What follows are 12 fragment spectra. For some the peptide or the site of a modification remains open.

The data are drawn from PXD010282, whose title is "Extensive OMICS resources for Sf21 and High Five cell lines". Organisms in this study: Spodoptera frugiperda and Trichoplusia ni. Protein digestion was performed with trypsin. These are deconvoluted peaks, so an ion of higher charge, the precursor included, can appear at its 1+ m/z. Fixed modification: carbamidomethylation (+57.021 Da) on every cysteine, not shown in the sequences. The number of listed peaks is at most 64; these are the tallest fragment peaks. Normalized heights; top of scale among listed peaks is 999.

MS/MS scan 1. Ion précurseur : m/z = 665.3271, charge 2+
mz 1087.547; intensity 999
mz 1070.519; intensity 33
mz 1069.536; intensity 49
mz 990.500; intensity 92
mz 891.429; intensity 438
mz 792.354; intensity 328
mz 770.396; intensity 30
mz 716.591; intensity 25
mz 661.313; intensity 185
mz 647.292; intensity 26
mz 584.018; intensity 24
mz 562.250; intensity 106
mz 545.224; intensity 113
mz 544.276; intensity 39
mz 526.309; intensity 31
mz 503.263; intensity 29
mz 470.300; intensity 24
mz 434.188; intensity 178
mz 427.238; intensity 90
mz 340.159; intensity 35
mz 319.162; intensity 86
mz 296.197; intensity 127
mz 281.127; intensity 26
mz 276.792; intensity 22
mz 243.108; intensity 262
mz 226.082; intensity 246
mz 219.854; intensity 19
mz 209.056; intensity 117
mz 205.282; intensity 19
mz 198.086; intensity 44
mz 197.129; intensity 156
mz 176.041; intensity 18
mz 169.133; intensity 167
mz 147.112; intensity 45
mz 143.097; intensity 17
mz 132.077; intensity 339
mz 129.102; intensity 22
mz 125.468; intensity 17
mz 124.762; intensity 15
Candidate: NQPVVMVQN(deam)GDK [high]
Modifications: deamidation on N9
Monoisotopic mass: 1328.6395 Da
Explained intensity: 83%
Residues the ladder does not order: N1-Q2, G10-D11
Peaks accounted for:
y1-H2O: 129.102
y1: 147.112
internal-PV-CO: 169.133
internal-PV: 197.129
b2-NH3: 226.082
b2: 243.108
internal-PVV: 296.197
y3: 319.162
b3: 340.159
internal-PVVM: 427.238
y4: 434.188
internal-PVVMV: 526.309
y10^2: 544.276
y5-NH3: 545.224
y5: 562.250
y6: 661.313
y7: 792.354
y8: 891.429
y9: 990.500
y10-H2O: 1069.536
y10-NH3: 1070.519
y10: 1087.547

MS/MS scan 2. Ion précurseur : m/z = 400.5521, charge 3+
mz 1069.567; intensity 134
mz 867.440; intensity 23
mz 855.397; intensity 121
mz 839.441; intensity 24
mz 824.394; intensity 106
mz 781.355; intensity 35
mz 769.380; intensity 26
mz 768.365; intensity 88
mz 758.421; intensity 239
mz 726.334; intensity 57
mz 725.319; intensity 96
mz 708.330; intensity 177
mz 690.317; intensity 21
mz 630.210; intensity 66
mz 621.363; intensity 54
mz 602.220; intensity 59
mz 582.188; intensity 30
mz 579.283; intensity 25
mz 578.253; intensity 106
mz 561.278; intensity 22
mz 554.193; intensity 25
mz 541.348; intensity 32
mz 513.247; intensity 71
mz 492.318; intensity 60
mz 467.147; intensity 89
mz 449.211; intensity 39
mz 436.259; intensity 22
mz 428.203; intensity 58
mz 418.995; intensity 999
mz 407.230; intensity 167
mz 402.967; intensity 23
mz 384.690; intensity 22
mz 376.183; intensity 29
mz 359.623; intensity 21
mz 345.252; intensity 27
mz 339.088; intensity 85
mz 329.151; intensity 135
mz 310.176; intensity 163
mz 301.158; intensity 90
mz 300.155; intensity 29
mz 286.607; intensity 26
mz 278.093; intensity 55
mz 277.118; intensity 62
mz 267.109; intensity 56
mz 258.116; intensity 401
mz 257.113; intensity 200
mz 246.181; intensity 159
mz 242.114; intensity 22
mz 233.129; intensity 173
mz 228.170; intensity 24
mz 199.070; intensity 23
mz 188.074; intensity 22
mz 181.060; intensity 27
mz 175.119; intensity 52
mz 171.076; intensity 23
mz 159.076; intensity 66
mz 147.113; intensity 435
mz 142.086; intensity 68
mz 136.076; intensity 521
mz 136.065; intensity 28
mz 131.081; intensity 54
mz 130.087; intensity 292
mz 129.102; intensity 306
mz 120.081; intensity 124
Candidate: SAT(-h2o)SIHEFVVK [low]; or SATS(-h2o)IHEFVVK [very low]
Peaks accounted for (top candidate):
immonium F: 120.081
y1-H2O: 129.102
y1-NH3: 130.087
a2: 131.081
y1: 147.113
b2: 159.076
y2-H2O: 228.170
b3: 242.114
y2: 246.181
b4: 329.151
y3: 345.252
b8^2: 428.203
y7^2: 436.259
y4: 492.318
internal-HEFV: 513.247
b6-H2O: 561.278
b6: 579.283
y5: 621.363
b7-H2O: 690.317
b7: 708.330
y6: 758.421
b8: 855.397

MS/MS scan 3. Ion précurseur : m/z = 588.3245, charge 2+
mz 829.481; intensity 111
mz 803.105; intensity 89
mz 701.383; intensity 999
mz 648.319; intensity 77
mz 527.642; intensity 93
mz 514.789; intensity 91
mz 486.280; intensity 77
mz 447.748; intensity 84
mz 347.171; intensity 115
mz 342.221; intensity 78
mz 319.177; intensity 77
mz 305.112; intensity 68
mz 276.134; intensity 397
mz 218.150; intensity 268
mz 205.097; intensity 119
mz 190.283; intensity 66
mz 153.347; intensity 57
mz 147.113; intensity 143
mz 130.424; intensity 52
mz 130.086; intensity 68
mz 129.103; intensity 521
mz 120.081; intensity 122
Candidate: FGAAKPVDTAAK [high]
Modifications: none
Monoisotopic mass: 1174.6346 Da
Explained intensity: 82%
Residues the ladder does not order: P6-A10
Peaks accounted for:
immonium F: 120.081
y1-H2O: 129.103
y1-NH3: 130.086
y1: 147.113
b2: 205.097
y2: 218.150
b3: 276.134
a4: 319.177
b4: 347.171
y10^2: 486.280
y11^2: 514.789
y7: 701.383
y8: 829.481

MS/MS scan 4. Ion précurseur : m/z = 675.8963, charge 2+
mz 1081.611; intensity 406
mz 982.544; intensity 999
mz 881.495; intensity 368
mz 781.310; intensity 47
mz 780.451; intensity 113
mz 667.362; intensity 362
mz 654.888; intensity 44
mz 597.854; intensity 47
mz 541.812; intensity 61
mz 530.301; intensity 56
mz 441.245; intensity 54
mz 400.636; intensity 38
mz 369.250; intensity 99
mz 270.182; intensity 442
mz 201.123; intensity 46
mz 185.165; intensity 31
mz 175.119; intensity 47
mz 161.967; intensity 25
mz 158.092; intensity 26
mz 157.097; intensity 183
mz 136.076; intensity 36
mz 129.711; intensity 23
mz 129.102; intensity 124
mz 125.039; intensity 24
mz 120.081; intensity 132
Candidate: (carb)-LLVTTLHQNLR [fairly high]
Modifications: carbamylation on the N-terminus
Monoisotopic mass: 1349.7779 Da
Explained intensity: 87%
Residues the ladder does not order: Q8-L10
Peaks accounted for:
a1: 129.102
b1: 157.097
y1-NH3: 158.092
y1: 175.119
internal-VT: 201.123
b2: 270.182
b3: 369.250
y4: 530.301
y10^2: 597.854
y5: 667.362
y6: 780.451
y7: 881.495
y8: 982.544
y9: 1081.611

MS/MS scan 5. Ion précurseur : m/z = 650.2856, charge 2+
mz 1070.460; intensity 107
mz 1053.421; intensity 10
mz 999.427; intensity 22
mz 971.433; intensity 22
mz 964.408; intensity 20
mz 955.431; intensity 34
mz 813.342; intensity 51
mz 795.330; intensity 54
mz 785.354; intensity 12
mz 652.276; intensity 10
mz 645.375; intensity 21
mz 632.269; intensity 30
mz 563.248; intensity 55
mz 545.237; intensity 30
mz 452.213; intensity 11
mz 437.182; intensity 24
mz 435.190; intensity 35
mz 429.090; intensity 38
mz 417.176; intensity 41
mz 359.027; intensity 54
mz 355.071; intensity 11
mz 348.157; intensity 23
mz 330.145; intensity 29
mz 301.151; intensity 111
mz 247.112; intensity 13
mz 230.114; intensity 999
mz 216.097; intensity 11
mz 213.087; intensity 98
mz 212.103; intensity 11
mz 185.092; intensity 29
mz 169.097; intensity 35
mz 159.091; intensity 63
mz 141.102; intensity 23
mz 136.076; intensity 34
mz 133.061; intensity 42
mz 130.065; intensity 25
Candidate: PSYSQSYWAPN [high]
Modifications: none
Monoisotopic mass: 1298.5568 Da
Explained intensity: 89%
Residues the ladder does not order: P1-S2, S6-Y7
Peaks accounted for:
y1: 133.061
immonium Y: 136.076
internal-AP-CO: 141.102
immonium W: 159.091
internal-AP: 169.097
b2: 185.092
y2-H2O: 212.103
y2-NH3: 213.087
internal-SQ: 216.097
y2: 230.114
y3: 301.151
b3-H2O: 330.145
b3: 348.157
b4-H2O: 417.176
b4: 435.190
internal-SYW: 437.182
b5-H2O: 545.237
b5: 563.248
b6-H2O: 632.269
b7-H2O: 795.330
b7: 813.342
a8: 971.433
b8: 999.427
b9-NH3: 1053.421
b9: 1070.460

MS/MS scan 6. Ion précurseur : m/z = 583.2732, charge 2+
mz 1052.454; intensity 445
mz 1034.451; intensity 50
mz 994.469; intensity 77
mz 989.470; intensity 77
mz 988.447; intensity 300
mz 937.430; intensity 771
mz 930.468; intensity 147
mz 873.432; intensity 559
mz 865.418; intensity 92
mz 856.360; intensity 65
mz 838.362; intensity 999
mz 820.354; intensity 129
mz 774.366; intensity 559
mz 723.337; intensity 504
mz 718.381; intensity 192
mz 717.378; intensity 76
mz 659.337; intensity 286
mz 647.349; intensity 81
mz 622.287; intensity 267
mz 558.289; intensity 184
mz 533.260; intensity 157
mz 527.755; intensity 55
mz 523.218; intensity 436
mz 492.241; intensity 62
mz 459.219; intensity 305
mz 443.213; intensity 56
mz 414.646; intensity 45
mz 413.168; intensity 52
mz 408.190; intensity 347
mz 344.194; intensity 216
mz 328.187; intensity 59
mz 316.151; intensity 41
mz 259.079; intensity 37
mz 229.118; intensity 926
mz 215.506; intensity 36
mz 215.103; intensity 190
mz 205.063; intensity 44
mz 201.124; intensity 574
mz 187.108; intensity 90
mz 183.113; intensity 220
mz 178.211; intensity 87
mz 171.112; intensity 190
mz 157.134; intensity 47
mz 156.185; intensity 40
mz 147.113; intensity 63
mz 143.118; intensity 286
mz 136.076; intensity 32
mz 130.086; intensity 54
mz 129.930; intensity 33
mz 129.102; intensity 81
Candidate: LDVDTVN(deam)GGM(ox)K [high]
Modifications: deamidation on N7 and oxidation on M10
Monoisotopic mass: 1164.5333 Da
Explained intensity: 77%
Residues the ladder does not order: G8-M10
Peaks accounted for:
y1-H2O: 129.102
y1-NH3: 130.086
y1: 147.113
internal-DV-CO: 187.108
a2: 201.124
internal-GM(ox): 205.063
internal-DV: 215.103
b2: 229.118
internal-VDT: 316.151
b3: 328.187
y4-CH4SO: 344.194
y4: 408.190
b4: 443.213
y5-CH4SO: 459.219
y5: 523.218
y6-CH4SO: 558.289
y6: 622.287
y7-CH4SO: 659.337
y7: 723.337
y8-CH4SO: 774.366
y8-H2O: 820.354
y8: 838.362
y9-CH4SO: 873.432
y9: 937.430
y10-H2O: 1034.451
y10: 1052.454

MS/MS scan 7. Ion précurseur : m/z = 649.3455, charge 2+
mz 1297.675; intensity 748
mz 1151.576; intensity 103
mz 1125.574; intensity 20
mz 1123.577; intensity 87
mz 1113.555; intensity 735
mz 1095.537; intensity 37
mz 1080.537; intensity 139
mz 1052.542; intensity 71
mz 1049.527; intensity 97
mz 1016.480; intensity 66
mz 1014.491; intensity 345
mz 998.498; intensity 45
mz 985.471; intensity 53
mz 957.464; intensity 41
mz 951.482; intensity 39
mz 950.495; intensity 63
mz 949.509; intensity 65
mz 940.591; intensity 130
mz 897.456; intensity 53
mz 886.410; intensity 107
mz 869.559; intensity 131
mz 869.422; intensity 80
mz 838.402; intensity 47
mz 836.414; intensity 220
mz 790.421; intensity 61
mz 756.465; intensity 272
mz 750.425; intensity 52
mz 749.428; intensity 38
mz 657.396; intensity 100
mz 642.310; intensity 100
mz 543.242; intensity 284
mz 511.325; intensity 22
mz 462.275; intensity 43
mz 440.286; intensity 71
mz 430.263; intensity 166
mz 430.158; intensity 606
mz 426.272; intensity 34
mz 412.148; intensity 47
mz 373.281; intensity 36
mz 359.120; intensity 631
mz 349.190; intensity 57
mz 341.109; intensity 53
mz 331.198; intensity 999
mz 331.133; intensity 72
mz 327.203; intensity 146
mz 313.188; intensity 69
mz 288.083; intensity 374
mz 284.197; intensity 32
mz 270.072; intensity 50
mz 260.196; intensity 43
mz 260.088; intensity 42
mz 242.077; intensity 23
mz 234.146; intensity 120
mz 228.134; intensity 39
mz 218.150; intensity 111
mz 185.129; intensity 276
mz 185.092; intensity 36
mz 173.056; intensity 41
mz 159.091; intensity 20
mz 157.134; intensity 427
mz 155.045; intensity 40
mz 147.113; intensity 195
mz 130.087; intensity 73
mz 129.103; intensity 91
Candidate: AIVGASLSDIMAK + a sodium ion in place of a proton (+21.982 Da) (site open) [fairly high]
Peaks accounted for:
y1-H2O: 129.103
y1-NH3: 130.087
y1: 147.113
a2: 157.134
b2: 185.129
y2: 218.150
internal-VGA: 228.134
b3: 284.197
y3: 349.190
y4: 462.275
b9: 836.414
y9: 957.464
y10: 1014.491
a11: 1052.542
b11: 1080.537
y11: 1113.555
a12: 1123.577
b12: 1151.576
prec: 1297.675

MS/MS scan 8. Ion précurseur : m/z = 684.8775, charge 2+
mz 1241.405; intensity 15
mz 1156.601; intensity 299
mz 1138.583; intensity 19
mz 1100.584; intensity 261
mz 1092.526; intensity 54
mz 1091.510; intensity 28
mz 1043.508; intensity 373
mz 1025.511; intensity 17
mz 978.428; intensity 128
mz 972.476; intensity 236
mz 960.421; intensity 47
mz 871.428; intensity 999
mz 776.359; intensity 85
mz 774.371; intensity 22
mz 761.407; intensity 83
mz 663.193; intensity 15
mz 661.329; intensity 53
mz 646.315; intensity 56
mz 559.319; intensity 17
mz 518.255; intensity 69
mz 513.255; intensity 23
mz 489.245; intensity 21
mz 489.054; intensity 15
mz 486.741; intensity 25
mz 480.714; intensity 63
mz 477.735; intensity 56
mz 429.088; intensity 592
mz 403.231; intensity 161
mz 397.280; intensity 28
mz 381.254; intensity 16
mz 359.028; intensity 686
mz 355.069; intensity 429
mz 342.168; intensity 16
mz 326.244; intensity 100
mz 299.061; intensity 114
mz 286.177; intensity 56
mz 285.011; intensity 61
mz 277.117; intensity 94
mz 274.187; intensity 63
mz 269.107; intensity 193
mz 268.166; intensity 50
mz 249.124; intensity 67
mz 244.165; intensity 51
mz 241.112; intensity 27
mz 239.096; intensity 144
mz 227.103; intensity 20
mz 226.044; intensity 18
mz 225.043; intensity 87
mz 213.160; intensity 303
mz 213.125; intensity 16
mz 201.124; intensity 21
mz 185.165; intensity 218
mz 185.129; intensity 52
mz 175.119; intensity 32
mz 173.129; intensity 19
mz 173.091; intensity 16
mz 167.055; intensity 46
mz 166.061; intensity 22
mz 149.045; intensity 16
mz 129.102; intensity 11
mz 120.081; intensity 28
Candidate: LVLATPQQN(deam)EVR [high]
Modifications: deamidation on N9
Monoisotopic mass: 1367.7409 Da
Explained intensity: 47%
Residues the ladder does not order: L1-V2
Peaks accounted for:
internal-AT: 173.091
y1: 175.119
internal-LA: 185.129
a2: 185.165
b2: 213.160
internal-LAT-H2O: 268.166
y2: 274.187
internal-LAT: 286.177
b3: 326.244
b4: 397.280
y3: 403.231
y8-H2O^2: 477.735
y8^2: 486.741
y9-H2O^2: 513.255
y4: 518.255
y5: 646.315
y6: 774.371
y7: 871.428
y8: 972.476
y9-H2O: 1025.511
y9: 1043.508
y10-H2O: 1138.583
y10: 1156.601

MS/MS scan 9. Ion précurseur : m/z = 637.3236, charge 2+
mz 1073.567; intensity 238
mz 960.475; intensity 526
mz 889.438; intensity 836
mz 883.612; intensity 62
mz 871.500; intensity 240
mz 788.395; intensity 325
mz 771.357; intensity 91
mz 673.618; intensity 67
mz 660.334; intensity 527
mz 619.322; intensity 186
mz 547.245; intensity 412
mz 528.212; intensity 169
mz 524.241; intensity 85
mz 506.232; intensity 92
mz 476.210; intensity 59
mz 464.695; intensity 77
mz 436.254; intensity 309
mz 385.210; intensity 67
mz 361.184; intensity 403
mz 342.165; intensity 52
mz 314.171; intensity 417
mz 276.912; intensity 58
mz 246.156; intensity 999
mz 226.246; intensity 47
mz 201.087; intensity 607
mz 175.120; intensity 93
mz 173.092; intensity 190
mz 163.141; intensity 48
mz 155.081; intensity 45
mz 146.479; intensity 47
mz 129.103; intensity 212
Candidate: AELATQLADN(deam)AR [high]
Modifications: deamidation on N10
Monoisotopic mass: 1272.6310 Da
Explained intensity: 76%
Residues the ladder does not order: A1-E2
Peaks accounted for:
a2: 173.092
y1: 175.120
b2: 201.087
y2: 246.156
b3: 314.171
y3: 361.184
b4: 385.210
y4: 476.210
y5: 547.245
y6: 660.334
y7-NH3: 771.357
y7: 788.395
y8: 889.438
y9: 960.475
y10: 1073.567

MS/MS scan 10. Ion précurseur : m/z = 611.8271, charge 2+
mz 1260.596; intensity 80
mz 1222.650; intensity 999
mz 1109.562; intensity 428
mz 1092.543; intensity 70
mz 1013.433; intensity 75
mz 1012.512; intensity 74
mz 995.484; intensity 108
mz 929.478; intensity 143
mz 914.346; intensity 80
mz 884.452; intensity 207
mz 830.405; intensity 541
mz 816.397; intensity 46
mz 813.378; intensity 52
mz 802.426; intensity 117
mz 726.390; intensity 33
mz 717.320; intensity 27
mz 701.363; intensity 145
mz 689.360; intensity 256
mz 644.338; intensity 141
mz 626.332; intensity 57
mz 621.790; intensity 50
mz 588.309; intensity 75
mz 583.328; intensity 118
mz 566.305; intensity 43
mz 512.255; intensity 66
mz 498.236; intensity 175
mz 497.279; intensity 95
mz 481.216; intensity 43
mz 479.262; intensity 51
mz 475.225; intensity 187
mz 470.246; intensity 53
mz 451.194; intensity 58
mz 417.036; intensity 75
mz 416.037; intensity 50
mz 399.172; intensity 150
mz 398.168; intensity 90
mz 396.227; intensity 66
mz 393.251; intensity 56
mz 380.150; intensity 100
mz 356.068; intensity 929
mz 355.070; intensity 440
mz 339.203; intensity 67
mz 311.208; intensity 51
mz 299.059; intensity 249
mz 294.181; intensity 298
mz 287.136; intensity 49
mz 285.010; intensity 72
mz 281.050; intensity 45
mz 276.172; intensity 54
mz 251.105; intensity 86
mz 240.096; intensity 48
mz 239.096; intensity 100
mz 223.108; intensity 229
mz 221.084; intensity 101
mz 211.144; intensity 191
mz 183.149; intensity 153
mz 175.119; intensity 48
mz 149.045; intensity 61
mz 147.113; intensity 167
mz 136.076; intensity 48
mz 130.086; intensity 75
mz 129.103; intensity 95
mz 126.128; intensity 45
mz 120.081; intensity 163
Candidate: IPQGTEPAIFK with a sodium ion in place of a proton (+21.982 Da) (unlocalised) [fairly high]
Peaks accounted for:
immonium F: 120.081
y1-H2O: 129.103
y1-NH3: 130.086
y1: 147.113
a2: 183.149
b2: 211.144
y2-H2O: 276.172
internal-QGT: 287.136
y2: 294.181
a3: 311.208
b3: 339.203
b4: 396.227
b5-H2O: 479.262
b5: 497.279
y9-NH3^2: 498.236
y6: 726.390
b8: 816.397
y8: 884.452
b9: 929.478
y9-NH3: 995.484
y9: 1012.512
y10-NH3: 1092.543
y10: 1109.562
prec: 1222.650

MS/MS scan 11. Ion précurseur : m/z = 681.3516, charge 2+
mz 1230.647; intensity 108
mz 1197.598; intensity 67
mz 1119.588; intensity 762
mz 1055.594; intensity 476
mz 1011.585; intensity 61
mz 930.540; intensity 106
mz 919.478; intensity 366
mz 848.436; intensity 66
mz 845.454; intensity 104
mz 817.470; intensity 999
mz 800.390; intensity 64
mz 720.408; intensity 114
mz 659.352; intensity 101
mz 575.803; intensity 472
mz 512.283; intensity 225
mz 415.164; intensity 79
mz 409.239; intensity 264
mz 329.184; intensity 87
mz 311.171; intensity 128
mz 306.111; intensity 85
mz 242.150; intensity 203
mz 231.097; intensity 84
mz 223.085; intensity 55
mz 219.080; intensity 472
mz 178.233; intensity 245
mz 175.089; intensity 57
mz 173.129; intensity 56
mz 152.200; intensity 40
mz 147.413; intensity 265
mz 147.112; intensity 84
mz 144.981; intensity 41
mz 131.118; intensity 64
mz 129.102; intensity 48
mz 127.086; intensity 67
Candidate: M(ox)ASPISVFPGNPK with an M+1 precursor [high]
Modifications: oxidation on M1
Monoisotopic mass: 1359.6857 Da
Explained intensity: 24%
Residues the ladder does not order: M1-A2, P4-I5, S6-V7, P9-P12
Peaks accounted for:
y1-H2O: 129.102
y1: 147.112
b2: 219.080
b3: 306.111
y5: 512.283
y6: 659.352
y8: 845.454
y10: 1055.594

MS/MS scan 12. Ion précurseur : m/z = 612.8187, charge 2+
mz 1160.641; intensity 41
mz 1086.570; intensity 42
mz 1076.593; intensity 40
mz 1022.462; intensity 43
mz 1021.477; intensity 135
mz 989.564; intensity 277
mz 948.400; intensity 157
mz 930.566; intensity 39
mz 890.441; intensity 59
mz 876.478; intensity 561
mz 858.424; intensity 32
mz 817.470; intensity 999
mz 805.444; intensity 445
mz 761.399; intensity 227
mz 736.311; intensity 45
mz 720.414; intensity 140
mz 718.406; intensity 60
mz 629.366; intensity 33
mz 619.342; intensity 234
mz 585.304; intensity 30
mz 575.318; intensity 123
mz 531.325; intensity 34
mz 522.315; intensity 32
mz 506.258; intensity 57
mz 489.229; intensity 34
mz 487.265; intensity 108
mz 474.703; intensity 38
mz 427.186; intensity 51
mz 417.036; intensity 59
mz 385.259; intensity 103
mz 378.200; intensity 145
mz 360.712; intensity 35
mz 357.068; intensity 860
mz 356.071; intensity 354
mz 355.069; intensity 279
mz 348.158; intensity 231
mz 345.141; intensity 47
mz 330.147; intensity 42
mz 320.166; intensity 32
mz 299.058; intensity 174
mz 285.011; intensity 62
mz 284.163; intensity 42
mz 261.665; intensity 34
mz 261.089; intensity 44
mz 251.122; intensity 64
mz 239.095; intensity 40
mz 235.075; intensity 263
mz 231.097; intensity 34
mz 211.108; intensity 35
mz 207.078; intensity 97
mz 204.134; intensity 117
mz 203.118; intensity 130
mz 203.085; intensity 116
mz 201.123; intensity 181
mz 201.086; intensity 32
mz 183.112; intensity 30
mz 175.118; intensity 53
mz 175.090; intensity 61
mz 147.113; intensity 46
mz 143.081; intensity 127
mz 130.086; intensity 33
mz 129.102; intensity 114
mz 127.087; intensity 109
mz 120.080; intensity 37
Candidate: M(ox)SLASVLQSSGK with an M+1 precursor [high]
Modifications: oxidation on M1
Monoisotopic mass: 1222.6227 Da
Explained intensity: 34%
Residues the ladder does not order: none
Peaks accounted for:
y1-H2O: 129.102
y1-NH3: 130.086
y1: 147.113
y2: 204.134
a2: 207.078
b2: 235.075
b3-CH4SO: 284.163
a3: 320.166
b3-H2O: 330.147
b3: 348.158
y4: 378.200
y5-NH3: 489.229
y5: 506.258
y6: 619.342
y7: 718.406
y8: 805.444
y9: 876.478
y10: 989.564
y11: 1076.593